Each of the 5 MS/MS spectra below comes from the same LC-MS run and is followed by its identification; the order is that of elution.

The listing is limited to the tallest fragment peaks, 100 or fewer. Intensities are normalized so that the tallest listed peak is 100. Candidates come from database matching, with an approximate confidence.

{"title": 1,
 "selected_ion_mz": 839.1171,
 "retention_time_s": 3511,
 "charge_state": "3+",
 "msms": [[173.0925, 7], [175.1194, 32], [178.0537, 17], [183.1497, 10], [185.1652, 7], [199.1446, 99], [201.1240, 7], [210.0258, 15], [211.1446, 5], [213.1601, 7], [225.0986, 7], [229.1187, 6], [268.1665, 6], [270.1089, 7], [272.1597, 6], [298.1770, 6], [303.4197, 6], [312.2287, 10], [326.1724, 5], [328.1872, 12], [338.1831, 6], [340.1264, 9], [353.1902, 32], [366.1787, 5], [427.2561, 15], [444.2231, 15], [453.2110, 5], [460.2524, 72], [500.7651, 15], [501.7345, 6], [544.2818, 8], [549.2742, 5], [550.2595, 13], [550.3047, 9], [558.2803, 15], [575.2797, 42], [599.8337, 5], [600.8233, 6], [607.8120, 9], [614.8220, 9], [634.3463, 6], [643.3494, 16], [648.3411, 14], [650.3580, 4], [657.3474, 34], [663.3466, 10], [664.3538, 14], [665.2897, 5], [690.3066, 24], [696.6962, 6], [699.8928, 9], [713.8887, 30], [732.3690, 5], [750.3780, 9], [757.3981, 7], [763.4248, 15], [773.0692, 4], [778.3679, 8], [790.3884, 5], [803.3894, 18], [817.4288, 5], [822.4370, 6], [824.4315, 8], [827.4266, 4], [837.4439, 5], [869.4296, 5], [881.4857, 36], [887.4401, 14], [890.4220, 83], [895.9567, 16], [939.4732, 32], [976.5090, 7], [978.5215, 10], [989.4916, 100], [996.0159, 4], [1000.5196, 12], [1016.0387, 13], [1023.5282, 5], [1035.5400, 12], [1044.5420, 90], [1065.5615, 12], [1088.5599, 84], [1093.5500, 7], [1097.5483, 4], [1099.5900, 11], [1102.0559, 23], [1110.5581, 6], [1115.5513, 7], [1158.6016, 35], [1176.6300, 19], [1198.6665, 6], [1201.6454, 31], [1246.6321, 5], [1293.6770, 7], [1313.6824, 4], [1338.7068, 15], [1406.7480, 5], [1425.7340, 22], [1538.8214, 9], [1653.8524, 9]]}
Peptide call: VVLDPISHDISHLVVSLDDGVER with an M+1 precursor
Probability correct: 99%
Fragment matches: 175.12 [y1], 460.25 [y4], 575.28 [y5], 690.31 [y6], 803.39 [y7], 890.42 [y8], 989.49 [y9], 1088.56 [y10], 1201.65 [y11], 1338.71 [y12], 1425.73 [y13], 1538.82 [y14], 1653.85 [y15], 827.43 [y15 2+], 895.96 [y16 2+], 939.47 [y17 2+], 996.02 [y18 2+], 1044.54 [y19 2+], 1102.06 [y20 2+], 1158.60 [y21 2+], 199.14 [b2], 312.23 [b3], 427.26 [b4], 976.51 [b9], 1176.63 [b11], 1313.68 [b12], 657.35 [b12 2+], 713.89 [b13 2+], 763.42 [b14 2+], 887.44 [y16-NH3 2+], 1035.54 [y19-H2O 2+], 1093.55 [y20-NH3 2+], 648.34 [b12-H2O 2+], 183.15 [int. PI-CO], 185.17 [int. VL-CO], 201.12 [int. IS], 211.14 [int. PI], 213.16 [int. VL], 225.10 [int. SH], 229.12 [int. LD], 298.18 [int. PIS], 326.17 [int. LDP], 328.19 [int. VLD], 338.18 [int. ISH], 340.13 [int. SHD], 366.18 [int. HDI], 453.21 [int. ISHD], 550.26 [int. PISHD], 663.35 [int. PISHDI], 664.35 [int. PISHDI 13C]

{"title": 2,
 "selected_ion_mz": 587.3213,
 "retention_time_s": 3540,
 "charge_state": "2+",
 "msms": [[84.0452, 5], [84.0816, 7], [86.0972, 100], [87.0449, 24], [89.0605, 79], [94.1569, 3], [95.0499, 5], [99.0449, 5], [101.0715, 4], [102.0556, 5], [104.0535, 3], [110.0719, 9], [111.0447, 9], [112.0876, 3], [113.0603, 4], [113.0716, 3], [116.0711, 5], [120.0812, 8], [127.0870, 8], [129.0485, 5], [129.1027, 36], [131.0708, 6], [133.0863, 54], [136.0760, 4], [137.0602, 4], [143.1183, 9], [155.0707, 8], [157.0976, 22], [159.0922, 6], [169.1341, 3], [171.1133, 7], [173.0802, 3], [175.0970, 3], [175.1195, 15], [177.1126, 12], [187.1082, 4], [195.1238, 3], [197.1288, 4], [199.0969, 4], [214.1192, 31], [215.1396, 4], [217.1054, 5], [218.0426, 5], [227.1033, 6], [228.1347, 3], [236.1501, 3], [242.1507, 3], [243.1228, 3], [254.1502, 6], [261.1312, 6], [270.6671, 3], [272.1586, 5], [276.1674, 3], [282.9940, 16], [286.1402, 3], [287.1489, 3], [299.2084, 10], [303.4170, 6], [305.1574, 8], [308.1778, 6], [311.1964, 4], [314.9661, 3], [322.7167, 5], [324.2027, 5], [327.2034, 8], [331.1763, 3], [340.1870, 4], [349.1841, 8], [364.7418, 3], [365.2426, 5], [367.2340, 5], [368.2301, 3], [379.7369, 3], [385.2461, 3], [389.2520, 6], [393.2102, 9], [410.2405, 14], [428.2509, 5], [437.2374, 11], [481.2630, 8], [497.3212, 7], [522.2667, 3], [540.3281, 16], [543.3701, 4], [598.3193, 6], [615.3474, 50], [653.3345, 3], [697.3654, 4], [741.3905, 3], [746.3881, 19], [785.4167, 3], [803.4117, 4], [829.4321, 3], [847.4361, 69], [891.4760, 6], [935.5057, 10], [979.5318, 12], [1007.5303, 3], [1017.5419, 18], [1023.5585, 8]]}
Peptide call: (carb)-LGITMPEITR
Probability correct: 85%
Fragment matches: 175.12 [y1], 276.17 [y2], 389.25 [y3], 615.35 [y5], 308.18 [y5 2+], 746.39 [y6], 847.44 [y7], 1017.54 [y9], 157.10 [b1], 214.12 [b2], 327.20 [b3], 428.25 [b4], 598.32 [y5-NH3], 829.43 [y7-H2O], 410.24 [b4-H2O], 129.10 [a1], 299.21 [a3], 143.12 [int. GI-CO], 171.11 [int. GI], 197.13 [int. IT-H2O], 215.14 [int. IT], 227.10 [int. PE], 254.15 [int. GIT-H2O], 272.16 [int. GIT], 340.19 [int. PEI], 84.05 [imm(E-H2O)], 86.10 [imm(L/I)], 102.06 [imm(E)], 104.05 [imm(M)], 112.09 [imm(R-NH3)]

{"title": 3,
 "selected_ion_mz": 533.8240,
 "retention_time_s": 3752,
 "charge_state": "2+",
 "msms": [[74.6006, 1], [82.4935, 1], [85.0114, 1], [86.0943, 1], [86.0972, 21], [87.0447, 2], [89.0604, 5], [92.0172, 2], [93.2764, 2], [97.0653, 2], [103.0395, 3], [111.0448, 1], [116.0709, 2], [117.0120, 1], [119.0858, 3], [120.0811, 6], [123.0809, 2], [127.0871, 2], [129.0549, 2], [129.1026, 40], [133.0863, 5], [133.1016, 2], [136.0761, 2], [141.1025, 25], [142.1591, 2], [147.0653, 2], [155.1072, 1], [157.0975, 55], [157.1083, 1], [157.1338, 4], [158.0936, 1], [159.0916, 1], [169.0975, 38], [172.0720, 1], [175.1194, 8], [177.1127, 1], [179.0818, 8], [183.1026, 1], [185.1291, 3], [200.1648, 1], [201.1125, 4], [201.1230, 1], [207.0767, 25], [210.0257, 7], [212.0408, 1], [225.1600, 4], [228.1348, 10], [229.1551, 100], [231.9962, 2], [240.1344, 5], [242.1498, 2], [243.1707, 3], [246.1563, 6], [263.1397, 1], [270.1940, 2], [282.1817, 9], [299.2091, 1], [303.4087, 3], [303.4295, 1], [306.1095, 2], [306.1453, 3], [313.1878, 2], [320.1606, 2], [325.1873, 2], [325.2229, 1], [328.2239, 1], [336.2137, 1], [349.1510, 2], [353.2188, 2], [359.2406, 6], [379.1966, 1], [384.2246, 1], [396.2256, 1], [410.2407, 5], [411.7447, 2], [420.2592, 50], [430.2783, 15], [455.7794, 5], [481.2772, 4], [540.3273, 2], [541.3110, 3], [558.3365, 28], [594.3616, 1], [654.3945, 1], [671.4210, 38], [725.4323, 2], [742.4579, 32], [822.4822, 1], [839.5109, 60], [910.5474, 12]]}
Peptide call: (carb)-IAPALQALAR
Probability correct: 85%
Fragment matches: 175.12 [y1], 246.16 [y2], 359.24 [y3], 430.28 [y4], 558.34 [y5], 671.42 [y6], 336.21 [y6 2+], 742.46 [y7], 839.51 [y8], 420.26 [y8 2+], 910.55 [y9], 455.78 [y9 2+], 157.10 [b1], 228.13 [b2], 325.19 [b3], 396.23 [b4], 157.11 [y1-H2O], 158.09 [y1-NH3], 541.31 [y5-NH3], 654.39 [y6-NH3], 725.43 [y7-NH3], 822.48 [y8-NH3], 411.74 [y8-NH3 2+], 129.10 [a1], 141.10 [int. AP-CO], 157.13 [int. AL-CO], 169.10 [int. AP], 185.13 [int. AL], 240.13 [int. APA], 242.15 [int. LQ], 282.18 [int. PAL], 313.19 [int. ALQ], 353.22 [int. APAL], 384.22 [int. ALQA], 410.24 [int. PALQ], 481.28 [int. PALQA], 594.36 [int. PALQAL], 86.10 [imm(L/I)]

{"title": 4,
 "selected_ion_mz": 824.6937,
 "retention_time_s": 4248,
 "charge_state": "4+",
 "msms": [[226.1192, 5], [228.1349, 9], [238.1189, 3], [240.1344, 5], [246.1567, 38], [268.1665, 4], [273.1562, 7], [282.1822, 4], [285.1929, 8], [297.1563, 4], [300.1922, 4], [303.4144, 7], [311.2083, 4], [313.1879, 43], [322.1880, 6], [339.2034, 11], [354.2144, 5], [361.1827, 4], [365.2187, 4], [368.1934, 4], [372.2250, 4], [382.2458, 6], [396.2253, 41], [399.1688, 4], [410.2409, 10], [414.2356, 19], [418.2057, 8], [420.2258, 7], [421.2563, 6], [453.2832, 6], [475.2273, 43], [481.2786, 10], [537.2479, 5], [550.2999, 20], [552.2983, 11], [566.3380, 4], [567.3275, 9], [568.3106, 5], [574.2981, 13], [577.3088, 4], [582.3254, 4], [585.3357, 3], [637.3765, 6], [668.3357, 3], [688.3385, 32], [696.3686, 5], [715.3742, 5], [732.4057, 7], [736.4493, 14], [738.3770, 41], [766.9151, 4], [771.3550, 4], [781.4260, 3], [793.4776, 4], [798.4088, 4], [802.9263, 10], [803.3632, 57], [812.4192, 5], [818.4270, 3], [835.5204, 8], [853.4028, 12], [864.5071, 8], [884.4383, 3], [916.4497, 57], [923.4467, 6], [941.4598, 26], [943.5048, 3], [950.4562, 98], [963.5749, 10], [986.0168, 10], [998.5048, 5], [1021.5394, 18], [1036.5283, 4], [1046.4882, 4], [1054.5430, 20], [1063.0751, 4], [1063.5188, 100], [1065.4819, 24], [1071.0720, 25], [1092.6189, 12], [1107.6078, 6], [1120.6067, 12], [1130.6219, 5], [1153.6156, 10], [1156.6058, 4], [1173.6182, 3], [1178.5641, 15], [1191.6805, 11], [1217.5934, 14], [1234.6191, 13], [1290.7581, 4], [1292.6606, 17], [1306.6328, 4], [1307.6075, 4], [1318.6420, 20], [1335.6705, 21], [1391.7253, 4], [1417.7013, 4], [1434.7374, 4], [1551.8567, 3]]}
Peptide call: LGPAAATTEELVVAARPLQVQLDPDWMVFR with an M+2 precursor
Probability correct: 99%
Fragment matches: 322.19 [y2], 421.26 [y3], 552.30 [y4], 738.38 [y5], 853.40 [y6], 950.46 [y7], 1065.48 [y8], 1178.56 [y9], 1306.63 [y10], 986.02 [y16 2+], 1021.54 [y17 2+], 1071.07 [y18 2+], 1120.61 [y19 2+], 268.17 [b3], 339.20 [b4], 410.24 [b5], 481.28 [b6], 582.33 [b7], 812.42 [b9], 941.46 [b10], 1054.54 [b11], 1153.62 [b12], 361.18 [y5-NH3 2+], 923.45 [b10-H2O], 1036.53 [b11-H2O], 311.21 [a4], 382.25 [a5], 453.28 [a6], 226.12 [int. GPA], 240.13 [int. PAA], 297.16 [int. GPAA], 399.17 [int. PDW]

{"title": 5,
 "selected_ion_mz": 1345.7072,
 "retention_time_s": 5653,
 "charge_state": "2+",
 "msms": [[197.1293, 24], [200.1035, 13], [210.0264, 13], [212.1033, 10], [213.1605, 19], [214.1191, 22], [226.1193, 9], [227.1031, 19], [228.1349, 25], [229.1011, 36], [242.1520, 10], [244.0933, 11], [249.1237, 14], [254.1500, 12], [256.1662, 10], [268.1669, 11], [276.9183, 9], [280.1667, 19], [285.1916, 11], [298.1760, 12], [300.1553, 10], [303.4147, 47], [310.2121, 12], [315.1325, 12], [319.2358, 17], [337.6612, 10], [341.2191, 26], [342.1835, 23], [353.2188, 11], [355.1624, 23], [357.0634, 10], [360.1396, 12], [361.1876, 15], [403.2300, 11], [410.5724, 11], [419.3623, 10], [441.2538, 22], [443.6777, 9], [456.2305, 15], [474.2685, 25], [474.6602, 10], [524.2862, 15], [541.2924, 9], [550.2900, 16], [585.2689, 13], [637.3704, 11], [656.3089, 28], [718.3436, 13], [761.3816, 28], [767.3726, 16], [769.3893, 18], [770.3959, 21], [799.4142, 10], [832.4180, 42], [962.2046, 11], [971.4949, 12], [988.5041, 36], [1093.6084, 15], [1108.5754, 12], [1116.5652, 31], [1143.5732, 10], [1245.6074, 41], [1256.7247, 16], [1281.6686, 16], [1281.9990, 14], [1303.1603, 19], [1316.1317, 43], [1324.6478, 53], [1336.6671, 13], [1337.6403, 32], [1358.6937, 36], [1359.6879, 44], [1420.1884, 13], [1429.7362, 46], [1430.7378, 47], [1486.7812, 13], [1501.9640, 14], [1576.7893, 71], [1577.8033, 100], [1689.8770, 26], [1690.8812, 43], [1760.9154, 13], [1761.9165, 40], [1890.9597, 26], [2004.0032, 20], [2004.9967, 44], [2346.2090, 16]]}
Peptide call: VLMPMINEAIFALEQGVASAEAIDR with an M+2 precursor
Probability correct: 90%
Fragment matches: 403.23 [y3], 474.27 [y4], 761.38 [y7], 832.42 [y8], 988.50 [y10], 1116.57 [y11], 1245.61 [y12], 1358.69 [y13], 1429.74 [y14], 1576.79 [y15], 1689.88 [y16], 1760.92 [y17], 2004.00 [y19], 213.16 [b2], 441.25 [b4], 799.41 [b7], 228.13 [int. GVA], 300.16 [int. AID], 315.13 [int. NEA], 342.18 [int. LMP], 360.14 [int. MPM], 456.23 [int. PMIN], 585.27 [int. PMINE], 656.31 [int. PMINEA], 1359.69 [y13 13C], 1430.74 [y14 13C], 1577.80 [y15 13C], 1690.88 [y16 13C], 1761.92 [y17 13C], 2005.00 [y19 13C]

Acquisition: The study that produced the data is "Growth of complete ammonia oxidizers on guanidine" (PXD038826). Sample species: Candidatus Nitrospira inopinata. Digestion was done with trypsin. Setup: Q Exactive HF, HCD.